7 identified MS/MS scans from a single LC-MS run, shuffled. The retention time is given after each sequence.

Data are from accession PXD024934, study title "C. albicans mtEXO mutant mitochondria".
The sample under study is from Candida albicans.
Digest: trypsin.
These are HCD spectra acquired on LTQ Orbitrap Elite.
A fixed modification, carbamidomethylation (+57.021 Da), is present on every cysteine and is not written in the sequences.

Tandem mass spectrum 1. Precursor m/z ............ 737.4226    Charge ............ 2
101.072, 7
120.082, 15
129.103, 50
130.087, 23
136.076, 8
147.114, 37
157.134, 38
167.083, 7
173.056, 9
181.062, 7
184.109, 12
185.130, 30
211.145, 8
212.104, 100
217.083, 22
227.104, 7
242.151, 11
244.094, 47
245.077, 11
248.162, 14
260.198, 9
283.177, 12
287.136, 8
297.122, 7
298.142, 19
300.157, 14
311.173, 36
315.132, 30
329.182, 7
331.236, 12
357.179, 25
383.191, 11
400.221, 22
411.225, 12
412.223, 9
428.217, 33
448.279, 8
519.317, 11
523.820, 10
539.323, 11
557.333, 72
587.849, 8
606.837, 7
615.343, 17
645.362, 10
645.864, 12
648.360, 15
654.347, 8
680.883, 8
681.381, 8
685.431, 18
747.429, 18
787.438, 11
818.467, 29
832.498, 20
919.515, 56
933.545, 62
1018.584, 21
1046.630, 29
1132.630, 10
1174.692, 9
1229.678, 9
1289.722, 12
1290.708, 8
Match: LADGAITFKPEALK
Match probability: 0.99
Peak identities:
101.072, 7 (?)
120.082, 15 (F immonium)
129.103, 50 (y1-H2O)
130.087, 23 (y1-NH3)
136.076, 8 (?)
147.114, 37 (y1)
157.134, 38 (a2)
167.083, 7 (?)
173.056, 9 (int. DG)
181.062, 7 (?)
184.109, 12 (?)
185.130, 30 (b2)
211.145, 8 (?)
212.104, 100 (?)
217.083, 22 (?)
227.104, 7 (int. PE)
242.151, 11 (int. GAI)
244.094, 47 (int. ADG)
245.077, 11 (?)
248.162, 14 (?)
260.198, 9 (y2)
283.177, 12 (?)
287.136, 8 (?)
297.122, 7 (?)
298.142, 19 (int. PEA)
300.157, 14 (b3)
311.173, 36 (?)
315.132, 30 (int. ADGA)
329.182, 7 (a4)
331.236, 12 (y3)
357.179, 25 (b4)
383.191, 11 (?)
400.221, 22 (a5)
411.225, 12 (int. PEAL)
412.223, 9 (?)
428.217, 33 (b5)
448.279, 8 (?)
519.317, 11 (?)
523.820, 10 (y9²⁺)
539.323, 11 (y5-H2O)
557.333, 72 (y5)
587.849, 8 (y11²⁺)
606.837, 7 (?)
615.343, 17 (?)
645.362, 10 (y12²⁺)
645.864, 12 (y12²⁺+i)
648.360, 15 (?)
654.347, 8 (?)
680.883, 8 (y13²⁺)
681.381, 8 (y13²⁺+i)
685.431, 18 (y6)
747.429, 18 (?)
787.438, 11 (?)
818.467, 29 (?)
832.498, 20 (y7)
919.515, 56 (?)
933.545, 62 (y8)
1018.584, 21 (?)
1046.630, 29 (y9)
1132.630, 10 (?)
1174.692, 9 (y11)
1229.678, 9 (?)
1289.722, 12 (y12)
1290.708, 8 (?)
Likely co-fragmented peptide: DEPNVTAVEATVTK (2+), giving b2 245.077, y2 248.162, y4 448.279, y5 519.317, y6 648.360, y7 747.429, y8 818.467, y9 919.515, y10 1018.584, y11 1132.630, y12 1229.678
Eluted at 76.2 min

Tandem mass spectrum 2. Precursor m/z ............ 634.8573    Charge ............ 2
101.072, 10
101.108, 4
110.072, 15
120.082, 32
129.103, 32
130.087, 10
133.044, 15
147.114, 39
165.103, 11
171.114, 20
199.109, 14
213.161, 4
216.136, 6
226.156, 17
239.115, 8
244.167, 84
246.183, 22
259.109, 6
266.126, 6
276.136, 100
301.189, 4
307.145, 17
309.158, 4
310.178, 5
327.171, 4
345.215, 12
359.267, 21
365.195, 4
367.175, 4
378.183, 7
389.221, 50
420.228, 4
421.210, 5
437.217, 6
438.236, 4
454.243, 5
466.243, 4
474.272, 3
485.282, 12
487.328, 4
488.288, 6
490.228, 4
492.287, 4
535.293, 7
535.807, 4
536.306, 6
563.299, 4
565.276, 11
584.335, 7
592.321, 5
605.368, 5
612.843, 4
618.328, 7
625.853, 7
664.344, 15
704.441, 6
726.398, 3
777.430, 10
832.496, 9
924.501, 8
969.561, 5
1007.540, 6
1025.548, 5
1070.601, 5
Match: TPTHQVIFTPK
Match probability: 0.99
Peak identities:
101.072, 10 (Q immonium)
101.108, 4 (K immonium)
110.072, 15 (H immonium)
120.082, 32 (F immonium)
129.103, 32 (y1-H2O)
130.087, 10 (y1-NH3)
133.044, 15 (?)
147.114, 39 (y1)
165.103, 11 (?)
171.114, 20 (a2)
199.109, 14 (b2)
213.161, 4 (int. VI)
216.136, 6 (?)
226.156, 17 (y2-H2O)
239.115, 8 (int. TH)
244.167, 84 (y2)
246.183, 22 (?)
259.109, 6 (?)
266.126, 6 (int. HQ)
276.136, 100 (?)
301.189, 4 (?)
307.145, 17 (?)
309.158, 4 (?)
310.178, 5 (?)
327.171, 4 (?)
345.215, 12 (y3)
359.267, 21 (?)
365.195, 4 (int. HQV)
367.175, 4 (int. THQ)
378.183, 7 (?)
389.221, 50 (b7²⁺)
420.228, 4 (?)
421.210, 5 (?)
437.217, 6 (b4)
438.236, 4 (?)
454.243, 5 (b8-NH3²⁺)
466.243, 4 (int. THQV)
474.272, 3 (y4-H2O)
485.282, 12 (y8²⁺)
487.328, 4 (?)
488.288, 6 (int. QVIF)
490.228, 4 (?)
492.287, 4 (y4)
535.293, 7 (?)
535.807, 4 (y9²⁺)
536.306, 6 (y9²⁺+i)
563.299, 4 (int. PTHQV)
565.276, 11 (b5)
584.335, 7 (y10²⁺)
592.321, 5 (?)
605.368, 5 (y5)
612.843, 4 (?)
618.328, 7 (?)
625.853, 7 (prec-H2O²⁺)
664.344, 15 (b6)
704.441, 6 (y6)
726.398, 3 (?)
777.430, 10 (b7)
832.496, 9 (y7)
924.501, 8 (b8)
969.561, 5 (y8)
1007.540, 6 (b9-H2O)
1025.548, 5 (b9)
1070.601, 5 (y9)
Eluted at 39.2 min

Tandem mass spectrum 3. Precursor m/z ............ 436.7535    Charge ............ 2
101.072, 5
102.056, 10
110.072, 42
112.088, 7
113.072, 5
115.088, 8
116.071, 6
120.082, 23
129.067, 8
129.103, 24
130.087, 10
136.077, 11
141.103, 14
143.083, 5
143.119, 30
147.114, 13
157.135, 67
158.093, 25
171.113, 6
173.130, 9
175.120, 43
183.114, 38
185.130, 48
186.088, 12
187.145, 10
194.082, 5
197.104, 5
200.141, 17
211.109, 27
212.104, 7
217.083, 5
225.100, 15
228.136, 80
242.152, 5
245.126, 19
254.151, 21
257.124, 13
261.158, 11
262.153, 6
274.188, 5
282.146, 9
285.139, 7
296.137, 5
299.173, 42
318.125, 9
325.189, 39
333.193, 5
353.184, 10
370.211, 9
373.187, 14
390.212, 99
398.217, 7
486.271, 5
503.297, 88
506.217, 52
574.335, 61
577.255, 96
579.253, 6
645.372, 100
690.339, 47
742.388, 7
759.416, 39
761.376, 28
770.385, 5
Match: LNAAIGASR
Match probability: 0.99
Peak identities:
101.072, 5 (int. GA-CO)
102.056, 10 (?)
110.072, 42 (?)
112.088, 7 (R-NH3 immonium)
113.072, 5 (?)
115.088, 8 (int. AA-CO)
116.071, 6 (?)
120.082, 23 (?)
129.067, 8 (int. GA)
129.103, 24 (?)
130.087, 10 (?)
136.077, 11 (?)
141.103, 14 (?)
143.083, 5 (int. AA)
143.119, 30 (int. IG-CO)
147.114, 13 (?)
157.135, 67 (?)
158.093, 25 (y1-NH3)
171.113, 6 (int. IG)
173.130, 9 (?)
175.120, 43 (y1)
183.114, 38 (?)
185.130, 48 (?)
186.088, 12 (int. NA)
187.145, 10 (?)
194.082, 5 (?)
197.104, 5 (?)
200.141, 17 (a2)
211.109, 27 (b2-NH3)
212.104, 7 (?)
217.083, 5 (?)
225.100, 15 (?)
228.136, 80 (b2)
242.152, 5 (int. AIG)
245.126, 19 (y2-NH3)
254.151, 21 (?)
257.124, 13 (int. NAA)
261.158, 11 (?)
262.153, 6 (y2)
274.188, 5 (?)
282.146, 9 (b3-NH3)
285.139, 7 (?)
296.137, 5 (?)
299.173, 42 (b3)
318.125, 9 (?)
325.189, 39 (?)
333.193, 5 (y3)
353.184, 10 (b4-NH3)
370.211, 9 (b4)
373.187, 14 (y4-NH3)
390.212, 99 (y4)
398.217, 7 (?)
486.271, 5 (y5-NH3)
503.297, 88 (y5)
506.217, 52 (?)
574.335, 61 (y6)
577.255, 96 (?)
579.253, 6 (?)
645.372, 100 (y7)
690.339, 47 (?)
742.388, 7 (y8-NH3)
759.416, 39 (y8)
761.376, 28 (?)
770.385, 5 (?)
Likely co-fragmented peptide: LAIAGNCR (2+), giving b2 185.130, y4 506.217, y5 577.255, y6 690.339, y7 761.376
Eluted at 30.1 min

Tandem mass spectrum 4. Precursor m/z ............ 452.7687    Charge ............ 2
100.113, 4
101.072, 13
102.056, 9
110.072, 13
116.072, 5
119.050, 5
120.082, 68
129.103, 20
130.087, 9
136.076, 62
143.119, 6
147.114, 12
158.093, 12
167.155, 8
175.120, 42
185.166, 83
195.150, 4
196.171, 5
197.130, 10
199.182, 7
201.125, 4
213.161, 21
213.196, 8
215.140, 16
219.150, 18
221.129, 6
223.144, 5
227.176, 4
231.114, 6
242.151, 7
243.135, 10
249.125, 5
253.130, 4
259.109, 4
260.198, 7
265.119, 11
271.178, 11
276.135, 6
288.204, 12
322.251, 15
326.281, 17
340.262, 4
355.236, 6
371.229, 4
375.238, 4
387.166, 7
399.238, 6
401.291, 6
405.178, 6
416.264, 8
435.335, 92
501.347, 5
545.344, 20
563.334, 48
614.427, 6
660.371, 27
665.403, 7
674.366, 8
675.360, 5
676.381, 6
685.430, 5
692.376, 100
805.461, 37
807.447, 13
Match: VLEFQIR
Match probability: 0.99
Peak identities:
100.113, 4 (?)
101.072, 13 (Q immonium)
102.056, 9 (E immonium)
110.072, 13 (?)
116.072, 5 (?)
119.050, 5 (?)
120.082, 68 (F immonium)
129.103, 20 (?)
130.087, 9 (?)
136.076, 62 (?)
143.119, 6 (?)
147.114, 12 (?)
158.093, 12 (y1-NH3)
167.155, 8 (?)
175.120, 42 (y1)
185.166, 83 (a2)
195.150, 4 (b2-H2O)
196.171, 5 (?)
197.130, 10 (?)
199.182, 7 (?)
201.125, 4 (?)
213.161, 21 (b2)
213.196, 8 (?)
215.140, 16 (int. LE-CO)
219.150, 18 (?)
221.129, 6 (?)
223.144, 5 (?)
227.176, 4 (?)
231.114, 6 (?)
242.151, 7 (int. QI)
243.135, 10 (int. LE)
249.125, 5 (?)
253.130, 4 (?)
259.109, 4 (?)
260.198, 7 (?)
265.119, 11 (?)
271.178, 11 (y2-NH3)
276.135, 6 (int. FQ)
288.204, 12 (y2)
322.251, 15 (?)
326.281, 17 (?)
340.262, 4 (?)
355.236, 6 (?)
371.229, 4 (?)
375.238, 4 (?)
387.166, 7 (int. EFQ-H2O)
399.238, 6 (y3-NH3)
401.291, 6 (?)
405.178, 6 (int. EFQ)
416.264, 8 (y3)
435.335, 92 (?)
501.347, 5 (?)
545.344, 20 (?)
563.334, 48 (y4)
614.427, 6 (?)
660.371, 27 (?)
665.403, 7 (?)
674.366, 8 (y5-H2O)
675.360, 5 (?)
676.381, 6 (?)
685.430, 5 (?)
692.376, 100 (y5)
805.461, 37 (y6)
807.447, 13 (?)
Eluted at 77.4 min

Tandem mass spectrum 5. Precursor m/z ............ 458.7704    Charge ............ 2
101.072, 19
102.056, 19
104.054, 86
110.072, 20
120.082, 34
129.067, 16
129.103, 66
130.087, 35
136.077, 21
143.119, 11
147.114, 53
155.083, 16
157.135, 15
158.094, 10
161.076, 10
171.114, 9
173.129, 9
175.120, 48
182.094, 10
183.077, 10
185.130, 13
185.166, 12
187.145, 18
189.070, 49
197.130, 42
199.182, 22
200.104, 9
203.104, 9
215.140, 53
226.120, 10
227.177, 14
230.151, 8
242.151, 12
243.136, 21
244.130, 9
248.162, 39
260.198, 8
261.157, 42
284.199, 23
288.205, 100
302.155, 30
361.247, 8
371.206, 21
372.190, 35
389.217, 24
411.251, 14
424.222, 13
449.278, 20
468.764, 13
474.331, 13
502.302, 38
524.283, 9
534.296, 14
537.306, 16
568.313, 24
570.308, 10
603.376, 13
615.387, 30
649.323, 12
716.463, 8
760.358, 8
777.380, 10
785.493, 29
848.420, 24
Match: MGLLIQNK
Match probability: 0.99
Peak identities:
101.072, 19 (Q immonium)
102.056, 19 (?)
104.054, 86 (M immonium)
110.072, 20 (?)
120.082, 34 (?)
129.067, 16 (?)
129.103, 66 (y1-H2O)
130.087, 35 (y1-NH3)
136.077, 21 (?)
143.119, 11 (?)
147.114, 53 (y1)
155.083, 16 (?)
157.135, 15 (?)
158.094, 10 (?)
161.076, 10 (a2)
171.114, 9 (?)
173.129, 9 (?)
175.120, 48 (?)
182.094, 10 (?)
183.077, 10 (?)
185.130, 13 (?)
185.166, 12 (?)
187.145, 18 (?)
189.070, 49 (b2)
197.130, 42 (?)
199.182, 22 (?)
200.104, 9 (?)
203.104, 9 (?)
215.140, 53 (?)
226.120, 10 (?)
227.177, 14 (?)
230.151, 8 (?)
242.151, 12 (?)
243.136, 21 (?)
244.130, 9 (y2-NH3)
248.162, 39 (?)
260.198, 8 (?)
261.157, 42 (y2)
284.199, 23 (int. GLL)
288.205, 100 (?)
302.155, 30 (b3)
361.247, 8 (?)
371.206, 21 (y3-H2O)
372.190, 35 (y3-NH3)
389.217, 24 (y3)
411.251, 14 (?)
424.222, 13 (?)
449.278, 20 (?)
468.764, 13 (?)
474.331, 13 (?)
502.302, 38 (y4)
524.283, 9 (?)
534.296, 14 (?)
537.306, 16 (?)
568.313, 24 (?)
570.308, 10 (?)
603.376, 13 (?)
615.387, 30 (y5)
649.323, 12 (?)
716.463, 8 (?)
760.358, 8 (?)
777.380, 10 (?)
785.493, 29 (y7)
848.420, 24 (?)
Likely co-fragmented peptide: QALELITK (2+), giving b2 200.104, y2 248.162, y3 361.247, y4 474.331, y5 603.376, y6 716.463
Eluted at 59.0 min

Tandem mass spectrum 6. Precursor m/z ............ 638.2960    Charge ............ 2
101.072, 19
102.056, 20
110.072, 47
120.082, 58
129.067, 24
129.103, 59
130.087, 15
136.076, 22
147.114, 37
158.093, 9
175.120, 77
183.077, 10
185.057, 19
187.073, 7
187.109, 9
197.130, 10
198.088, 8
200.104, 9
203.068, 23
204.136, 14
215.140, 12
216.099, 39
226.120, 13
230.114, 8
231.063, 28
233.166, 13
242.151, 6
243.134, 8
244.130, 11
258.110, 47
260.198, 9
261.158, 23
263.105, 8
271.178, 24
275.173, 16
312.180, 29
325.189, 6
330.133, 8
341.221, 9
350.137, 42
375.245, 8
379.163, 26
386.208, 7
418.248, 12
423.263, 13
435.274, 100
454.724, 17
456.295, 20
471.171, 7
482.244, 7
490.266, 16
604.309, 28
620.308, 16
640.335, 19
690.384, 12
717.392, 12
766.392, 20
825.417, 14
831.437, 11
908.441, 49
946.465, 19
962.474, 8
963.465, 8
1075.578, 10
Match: DDVDNINSQAGK
Match probability: 0.99
Peak identities:
101.072, 19 (Q immonium)
102.056, 20 (?)
110.072, 47 (?)
120.082, 58 (?)
129.067, 24 (?)
129.103, 59 (y1-H2O)
130.087, 15 (y1-NH3)
136.076, 22 (?)
147.114, 37 (y1)
158.093, 9 (?)
175.120, 77 (?)
183.077, 10 (?)
185.057, 19 (?)
187.073, 7 (?)
187.109, 9 (y2-NH3)
197.130, 10 (?)
198.088, 8 (?)
200.104, 9 (?)
203.068, 23 (a2)
204.136, 14 (y2)
215.140, 12 (?)
216.099, 39 (?)
226.120, 13 (?)
230.114, 8 (?)
231.063, 28 (b2)
233.166, 13 (?)
242.151, 6 (?)
243.134, 8 (?)
244.130, 11 (?)
258.110, 47 (?)
260.198, 9 (?)
261.158, 23 (?)
263.105, 8 (?)
271.178, 24 (?)
275.173, 16 (y3)
312.180, 29 (?)
325.189, 6 (?)
330.133, 8 (b3)
341.221, 9 (?)
350.137, 42 (?)
375.245, 8 (?)
379.163, 26 (?)
386.208, 7 (y4-NH3)
418.248, 12 (?)
423.263, 13 (?)
435.274, 100 (?)
454.724, 17 (?)
456.295, 20 (?)
471.171, 7 (?)
482.244, 7 (?)
490.266, 16 (y5)
604.309, 28 (y6)
620.308, 16 (?)
640.335, 19 (?)
690.384, 12 (?)
717.392, 12 (y7)
766.392, 20 (?)
825.417, 14 (?)
831.437, 11 (y8)
908.441, 49 (?)
946.465, 19 (y9)
962.474, 8 (?)
963.465, 8 (?)
1075.578, 10 (?)
Eluted at 30.3 min

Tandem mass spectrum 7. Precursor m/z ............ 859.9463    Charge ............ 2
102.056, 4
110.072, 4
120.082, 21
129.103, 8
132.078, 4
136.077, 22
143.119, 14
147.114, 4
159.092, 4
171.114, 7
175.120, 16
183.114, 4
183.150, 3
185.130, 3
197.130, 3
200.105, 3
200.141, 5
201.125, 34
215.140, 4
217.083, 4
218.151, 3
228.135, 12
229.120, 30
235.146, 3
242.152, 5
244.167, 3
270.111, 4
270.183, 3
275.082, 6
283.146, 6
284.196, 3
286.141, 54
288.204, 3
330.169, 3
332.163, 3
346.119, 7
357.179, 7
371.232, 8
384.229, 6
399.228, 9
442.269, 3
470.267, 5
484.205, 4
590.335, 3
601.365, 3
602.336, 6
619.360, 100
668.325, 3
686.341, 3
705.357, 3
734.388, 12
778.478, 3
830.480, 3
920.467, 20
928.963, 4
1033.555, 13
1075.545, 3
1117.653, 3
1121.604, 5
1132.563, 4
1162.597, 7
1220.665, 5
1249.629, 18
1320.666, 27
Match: DLGIASELWDPSFIR
Match probability: 0.99
Peak identities:
102.056, 4 (E immonium)
110.072, 4 (?)
120.082, 21 (F immonium)
129.103, 8 (?)
132.078, 4 (?)
136.077, 22 (?)
143.119, 14 (int. LG-CO)
147.114, 4 (?)
159.092, 4 (W immonium)
171.114, 7 (int. LG)
175.120, 16 (y1)
183.114, 4 (?)
183.150, 3 (?)
185.130, 3 (int. IA)
197.130, 3 (?)
200.105, 3 (?)
200.141, 5 (?)
201.125, 34 (a2)
215.140, 4 (?)
217.083, 4 (int. SE)
218.151, 3 (?)
228.135, 12 (?)
229.120, 30 (b2)
235.146, 3 (?)
242.152, 5 (int. GIA)
244.167, 3 (?)
270.111, 4 (?)
270.183, 3 (?)
275.082, 6 (?)
283.146, 6 (?)
284.196, 3 (int. LGI)
286.141, 54 (b3)
288.204, 3 (y2)
330.169, 3 (int. SEL)
332.163, 3 (int. PSF)
346.119, 7 (?)
357.179, 7 (?)
371.232, 8 (a4)
384.229, 6 (?)
399.228, 9 (b4)
442.269, 3 (a5)
470.267, 5 (b5)
484.205, 4 (?)
590.335, 3 (?)
601.365, 3 (?)
602.336, 6 (y5-NH3)
619.360, 100 (y5)
668.325, 3 (b7-H2O)
686.341, 3 (b7)
705.357, 3 (?)
734.388, 12 (y6)
778.478, 3 (?)
830.480, 3 (?)
920.467, 20 (y7)
928.963, 4 (?)
1033.555, 13 (y8)
1075.545, 3 (?)
1117.653, 3 (?)
1121.604, 5 (?)
1132.563, 4 (?)
1162.597, 7 (y9)
1220.665, 5 (?)
1249.629, 18 (y10)
1320.666, 27 (y11)
Eluted at 160.1 min